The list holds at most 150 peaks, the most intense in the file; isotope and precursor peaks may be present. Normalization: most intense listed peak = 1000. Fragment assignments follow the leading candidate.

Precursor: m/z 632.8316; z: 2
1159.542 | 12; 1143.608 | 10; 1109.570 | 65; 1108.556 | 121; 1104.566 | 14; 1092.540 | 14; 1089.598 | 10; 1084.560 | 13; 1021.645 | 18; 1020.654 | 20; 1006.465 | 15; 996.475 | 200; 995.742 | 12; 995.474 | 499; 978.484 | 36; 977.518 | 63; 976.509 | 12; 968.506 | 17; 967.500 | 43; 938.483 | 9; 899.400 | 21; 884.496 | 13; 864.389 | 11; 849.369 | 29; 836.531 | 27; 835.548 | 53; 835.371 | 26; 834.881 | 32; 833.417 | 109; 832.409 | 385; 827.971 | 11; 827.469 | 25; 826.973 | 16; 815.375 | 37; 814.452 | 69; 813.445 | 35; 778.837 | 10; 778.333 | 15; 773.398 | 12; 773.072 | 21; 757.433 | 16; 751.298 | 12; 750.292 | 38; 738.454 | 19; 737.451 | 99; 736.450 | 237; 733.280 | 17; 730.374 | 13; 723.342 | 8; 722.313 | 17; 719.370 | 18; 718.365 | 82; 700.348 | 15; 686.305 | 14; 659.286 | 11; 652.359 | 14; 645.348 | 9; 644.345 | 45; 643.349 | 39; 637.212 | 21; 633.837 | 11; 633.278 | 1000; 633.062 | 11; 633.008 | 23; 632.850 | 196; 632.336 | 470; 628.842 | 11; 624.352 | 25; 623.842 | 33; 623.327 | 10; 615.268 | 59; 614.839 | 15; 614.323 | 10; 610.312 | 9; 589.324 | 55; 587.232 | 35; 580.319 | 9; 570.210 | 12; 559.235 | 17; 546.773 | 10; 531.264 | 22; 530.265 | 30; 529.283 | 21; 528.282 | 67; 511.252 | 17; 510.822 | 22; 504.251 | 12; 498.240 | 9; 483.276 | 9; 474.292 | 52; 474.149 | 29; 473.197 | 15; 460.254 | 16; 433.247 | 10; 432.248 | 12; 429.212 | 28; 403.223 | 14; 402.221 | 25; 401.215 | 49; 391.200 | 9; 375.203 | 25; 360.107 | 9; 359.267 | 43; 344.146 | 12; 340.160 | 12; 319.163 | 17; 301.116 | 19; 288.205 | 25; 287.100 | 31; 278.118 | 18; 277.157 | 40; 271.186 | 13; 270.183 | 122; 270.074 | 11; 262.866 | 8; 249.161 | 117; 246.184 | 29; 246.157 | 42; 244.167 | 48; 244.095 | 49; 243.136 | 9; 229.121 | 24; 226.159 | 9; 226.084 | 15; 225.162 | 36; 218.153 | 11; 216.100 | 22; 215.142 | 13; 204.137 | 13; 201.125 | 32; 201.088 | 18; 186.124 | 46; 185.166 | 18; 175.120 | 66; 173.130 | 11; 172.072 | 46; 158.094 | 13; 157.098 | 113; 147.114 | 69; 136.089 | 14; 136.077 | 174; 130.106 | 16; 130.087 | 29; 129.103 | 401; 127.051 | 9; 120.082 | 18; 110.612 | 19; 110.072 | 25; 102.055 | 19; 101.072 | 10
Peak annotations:
mz,ion
102.06,Imm-E
129.10,a2
130.09,y1-NH3
130.11,a2 isotope
136.08,Imm-Y
147.11,y1
157.10,b2
201.13,internal DL-CO
216.10,internal NE-CO
226.08,internal NE-H2O
229.12,internal DL
244.10,internal NE
246.18,y2
249.16,internal IY-CO
270.18,b3
271.19,b3 isotope
277.16,internal IY
344.15,internal DDL
359.27,y3
360.11,internal EDD
391.20,internal IYN
474.15,internal NEDD
474.29,y4
498.24,y8++
530.27,b5-NH3
589.32,y5
718.37,y6
719.37,y6 isotope
815.38,y7-NH3
832.41,y7
833.42,y7 isotope
995.47,y8
996.48,y8 isotope
1108.56,y9
Sequences that fit: {"GVIYNEDDLVK": "very strong"}
Modifications: none | Elemental formula: C56H89N13O20 | Monoisotopic mass: 1263.6347 Da | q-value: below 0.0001
Probable second peptide in the scan: NGDYGLLEPER, 2+, precursor 631.81. Ions: b2 172.07, y1 175.12, b3 287.10, y3 401.22, y7 813.45, y8 976.51

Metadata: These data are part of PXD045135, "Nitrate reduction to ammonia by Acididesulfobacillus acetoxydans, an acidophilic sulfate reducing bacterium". The sample was sourced from Acididesulfobacillus acetoxydans. Recorded for this sample: strain: DSM 29876; material: cells; medium: anoxic basal medium with glycerol and yeast extract; time: mid-exponential phase; treatment: nitrate as electron acceptor (20 mM nitrate). Digest: trypsin. Mass spectrometer: Orbitrap Exploris 480. Fragmentation method: HCD.